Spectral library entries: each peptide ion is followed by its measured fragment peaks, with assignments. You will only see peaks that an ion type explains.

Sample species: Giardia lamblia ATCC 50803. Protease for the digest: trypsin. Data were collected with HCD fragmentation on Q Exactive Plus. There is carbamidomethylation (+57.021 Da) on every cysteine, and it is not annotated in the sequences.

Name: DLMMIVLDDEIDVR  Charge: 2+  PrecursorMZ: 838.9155
175.118,24 [y1] 201.123,30 [a2]
217.138,7 [internal-LM-CO] 229.118,53 [b2]
245.133,6 [internal-LM] 263.088,9 [internal-MM]
274.186,64 [y2] 360.158,100 [b3]
491.201,44 [b4] 604.282,7 [b5]
631.342,13 [y5] 746.366,14 [y6]
861.399,53 [y7] 974.483,64 [y8]
1073.546,84 [y9] 1186.640,23 [y10]
1187.637,28 [y10 M+1] 1317.667,34 [y11]
Posterior probability: 0.99